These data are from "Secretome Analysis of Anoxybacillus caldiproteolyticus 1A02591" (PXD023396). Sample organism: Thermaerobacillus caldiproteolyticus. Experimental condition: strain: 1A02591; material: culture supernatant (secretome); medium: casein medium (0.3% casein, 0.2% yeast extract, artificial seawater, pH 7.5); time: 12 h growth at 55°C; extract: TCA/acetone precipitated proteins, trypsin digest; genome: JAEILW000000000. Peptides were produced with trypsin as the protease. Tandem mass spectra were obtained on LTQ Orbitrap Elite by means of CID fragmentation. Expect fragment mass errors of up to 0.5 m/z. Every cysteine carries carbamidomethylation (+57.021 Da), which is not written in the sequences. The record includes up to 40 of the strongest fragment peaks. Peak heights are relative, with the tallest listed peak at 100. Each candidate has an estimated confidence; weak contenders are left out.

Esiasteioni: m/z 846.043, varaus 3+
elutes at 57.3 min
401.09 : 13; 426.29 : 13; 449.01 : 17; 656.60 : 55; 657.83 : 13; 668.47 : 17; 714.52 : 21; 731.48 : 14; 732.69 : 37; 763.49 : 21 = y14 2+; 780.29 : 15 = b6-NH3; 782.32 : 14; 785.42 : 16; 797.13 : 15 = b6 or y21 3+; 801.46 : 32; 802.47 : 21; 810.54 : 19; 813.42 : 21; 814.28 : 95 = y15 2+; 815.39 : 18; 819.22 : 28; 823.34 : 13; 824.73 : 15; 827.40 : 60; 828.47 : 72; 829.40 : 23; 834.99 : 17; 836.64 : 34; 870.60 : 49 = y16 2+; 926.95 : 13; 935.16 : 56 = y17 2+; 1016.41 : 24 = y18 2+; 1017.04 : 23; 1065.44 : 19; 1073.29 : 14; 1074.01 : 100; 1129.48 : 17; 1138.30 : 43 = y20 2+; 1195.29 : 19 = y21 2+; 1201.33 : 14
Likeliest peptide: M(+15.99)NENYEITNDGAATYELSNDKK - probable, 90%
Mods: oxidation on M1; Chemical formula: C105H162N28O43S; Protein: Peptide/nickel transport system substrate-binding protein (HNR31_003217, A0A7W0C114); Residues: 103-124; Species: Thermaerobacillus caldiproteolyticus